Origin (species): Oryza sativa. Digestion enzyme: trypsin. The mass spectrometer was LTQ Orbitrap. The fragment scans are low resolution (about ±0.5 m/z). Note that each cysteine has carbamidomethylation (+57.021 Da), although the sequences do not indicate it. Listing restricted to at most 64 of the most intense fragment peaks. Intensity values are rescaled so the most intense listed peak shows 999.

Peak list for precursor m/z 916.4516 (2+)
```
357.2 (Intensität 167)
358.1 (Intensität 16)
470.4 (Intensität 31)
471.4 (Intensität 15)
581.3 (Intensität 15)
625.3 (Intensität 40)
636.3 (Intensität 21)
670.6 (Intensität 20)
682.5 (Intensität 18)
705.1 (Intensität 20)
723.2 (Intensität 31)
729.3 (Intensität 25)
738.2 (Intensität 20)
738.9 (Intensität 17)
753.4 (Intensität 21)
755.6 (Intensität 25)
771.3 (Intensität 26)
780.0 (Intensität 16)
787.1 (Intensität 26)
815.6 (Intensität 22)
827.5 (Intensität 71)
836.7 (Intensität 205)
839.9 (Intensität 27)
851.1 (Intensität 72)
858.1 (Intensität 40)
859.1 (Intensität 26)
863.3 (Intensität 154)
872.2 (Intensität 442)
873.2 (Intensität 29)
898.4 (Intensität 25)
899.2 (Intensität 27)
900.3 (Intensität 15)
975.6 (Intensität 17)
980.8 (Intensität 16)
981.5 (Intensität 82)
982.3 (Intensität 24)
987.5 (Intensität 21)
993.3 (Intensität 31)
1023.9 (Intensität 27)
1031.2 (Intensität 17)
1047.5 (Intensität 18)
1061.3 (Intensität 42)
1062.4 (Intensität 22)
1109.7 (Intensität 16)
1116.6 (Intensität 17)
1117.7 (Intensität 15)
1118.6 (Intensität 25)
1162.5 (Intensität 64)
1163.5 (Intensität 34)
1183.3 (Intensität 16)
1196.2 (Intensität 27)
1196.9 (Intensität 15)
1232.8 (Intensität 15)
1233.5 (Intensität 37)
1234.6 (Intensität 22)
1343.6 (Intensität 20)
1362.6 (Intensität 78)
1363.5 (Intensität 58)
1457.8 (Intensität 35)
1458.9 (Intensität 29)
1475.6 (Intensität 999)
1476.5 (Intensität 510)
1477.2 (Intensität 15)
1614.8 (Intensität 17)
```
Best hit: DEDEFSKPLTAEIPVAA
How sure: 0.99
PTMs: none; Elemental formula: C81H126N18O30; Explained intensity: 77%; Bonds covered: 11 of 16; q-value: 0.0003; From protein: 30S ribosomal protein S3, chloroplastic (Os07g0608500, A3BM20); Location: 217-233; Protein's organism: Oryza sativa; Neutral mass: 1830.889 Da
Labelled peaks:
ion	m/z
y_4+	357.2
y_4+ isotope	358.1
y_5+	470.4
b_5+	636.3
b_6+	723.2
y_8-H2O+	753.4
y_8+	771.3
b_15++	836.7
b_16-H2O++ or b_16-NH3++	863.3
b_16++	872.2
y_10+	981.5
y_10+ isotope	982.3
b_9+	1061.3
b_9+ isotope	1062.4
b_10+	1162.5
b_10+ isotope	1163.5
b_11+	1233.5
b_11+ isotope	1234.6
y_13+	1343.6
b_12+	1362.6
b_12+ isotope	1363.5
b_13-H2O+	1457.8
b_13-H2O+ isotope	1458.9
b_13+	1475.6
b_13+ isotope	1476.5